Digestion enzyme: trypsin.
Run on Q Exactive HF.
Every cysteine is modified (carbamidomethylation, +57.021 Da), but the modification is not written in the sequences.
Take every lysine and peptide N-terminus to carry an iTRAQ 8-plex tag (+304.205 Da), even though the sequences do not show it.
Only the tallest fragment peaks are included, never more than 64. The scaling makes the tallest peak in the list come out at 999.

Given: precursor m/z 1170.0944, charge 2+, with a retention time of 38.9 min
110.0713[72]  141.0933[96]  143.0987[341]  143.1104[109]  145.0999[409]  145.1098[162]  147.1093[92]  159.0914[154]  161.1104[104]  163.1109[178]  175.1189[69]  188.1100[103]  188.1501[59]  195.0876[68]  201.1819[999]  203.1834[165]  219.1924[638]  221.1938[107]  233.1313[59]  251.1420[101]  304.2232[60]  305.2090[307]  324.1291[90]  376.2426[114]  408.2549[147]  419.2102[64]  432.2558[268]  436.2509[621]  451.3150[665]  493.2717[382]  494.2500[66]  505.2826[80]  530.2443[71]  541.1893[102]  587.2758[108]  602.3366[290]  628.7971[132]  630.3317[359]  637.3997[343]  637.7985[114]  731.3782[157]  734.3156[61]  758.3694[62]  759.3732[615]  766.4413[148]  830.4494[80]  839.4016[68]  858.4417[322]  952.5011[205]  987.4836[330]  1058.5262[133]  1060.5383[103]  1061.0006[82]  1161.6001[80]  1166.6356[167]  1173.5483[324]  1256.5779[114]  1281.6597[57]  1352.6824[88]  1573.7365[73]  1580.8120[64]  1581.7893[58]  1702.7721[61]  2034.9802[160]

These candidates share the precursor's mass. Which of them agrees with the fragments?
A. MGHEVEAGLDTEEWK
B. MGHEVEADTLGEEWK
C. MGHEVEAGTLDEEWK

Answer: B

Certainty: near certain
Ion assignments: 451.3150 is y1 | 436.2509 is b1 | 759.3732 is b4 | 493.2717 is b2 | 630.3317 is b3 | 637.3997 is y2 | 987.4836 is b6 | 1173.5483 is b8 | 858.4417 is b5 | 305.2090 is tag ion | 602.3366 is a3 | 952.5011 is y5 | 1166.6356 is y7 | 731.3782 is a4 | 159.0914 is imm. W | 766.4413 is y3 | 408.2549 is a1 | 1058.5262 is b7 | 628.7971 is b9-H2O^2 | 637.7985 is b9^2 | 1256.5779 is b9-H2O | 587.2758 is b8^2 | 324.1291 is int(GHE) | 1352.6824 is y9 | 830.4494 is a5 | 1573.7365 is b12 | 110.0713 is imm. H | 195.0876 is int(GH) | 1580.8120 is y11 | 1702.7721 is b13 | 1281.6597 is y8